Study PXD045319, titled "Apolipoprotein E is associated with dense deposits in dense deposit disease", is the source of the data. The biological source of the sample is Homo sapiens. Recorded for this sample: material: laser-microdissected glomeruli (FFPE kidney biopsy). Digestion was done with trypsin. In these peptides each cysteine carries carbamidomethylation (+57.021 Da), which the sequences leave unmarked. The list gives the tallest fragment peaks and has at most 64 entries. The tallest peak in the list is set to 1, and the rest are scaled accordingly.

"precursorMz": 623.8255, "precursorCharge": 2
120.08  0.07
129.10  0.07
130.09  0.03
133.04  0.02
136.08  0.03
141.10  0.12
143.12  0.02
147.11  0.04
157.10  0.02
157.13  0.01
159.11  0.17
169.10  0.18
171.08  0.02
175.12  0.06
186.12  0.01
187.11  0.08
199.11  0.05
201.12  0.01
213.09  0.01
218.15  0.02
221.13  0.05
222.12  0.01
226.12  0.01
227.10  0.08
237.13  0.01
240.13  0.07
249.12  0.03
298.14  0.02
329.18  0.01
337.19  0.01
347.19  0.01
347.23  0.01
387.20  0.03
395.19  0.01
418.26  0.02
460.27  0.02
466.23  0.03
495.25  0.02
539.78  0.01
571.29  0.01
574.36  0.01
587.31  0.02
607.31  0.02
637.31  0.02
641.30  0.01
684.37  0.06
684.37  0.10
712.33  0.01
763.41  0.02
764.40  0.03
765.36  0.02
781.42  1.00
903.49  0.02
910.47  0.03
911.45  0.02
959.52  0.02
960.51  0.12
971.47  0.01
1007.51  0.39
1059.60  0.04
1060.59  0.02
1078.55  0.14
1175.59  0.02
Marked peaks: 175.12: y1 +R; 387.20: y3 +PD; 587.31: y5 +SL; 684.37: y6 +P; 781.42: y7 +P; 910.47: y8 +Q[Deamidated]; 1007.51: y9 +P; 1078.55: y10 +A; 539.78: y10++; 1175.59: y11 +P; 169.10: b2 +AP; 240.13: b3 +A; 337.19: b4 +P; 466.23: b5 +Q[Deamidated]; 763.41: y7-H2O; 764.40: y7-NH3; 495.25: y9-H2O++; 222.12: b3-H2O; 141.10: a2; 199.11: PQ[Deamidated]-CO internal; 201.12: SL internal; 213.09: PD internal; 227.10: PQ[Deamidated] internal; 298.14: APQ[Deamidated] internal; 395.19: PAPQ[Deamidated] internal; 607.31: PPSLPD internal
What it could be:
* APAPQ[Deamidated]PPSLPDR [0.99]
Chemical formula: C55H87N15O18
Calculated monoisotopic mass: 1245.6354 Da
Bonds covered: 9 of 11
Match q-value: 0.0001
Source protein: Synaptopodin (SYNPO, Q8N3V7)
Observed mass: 1245.636 Da
Residues whose order the peaks leave open: S8-L9, P10-D11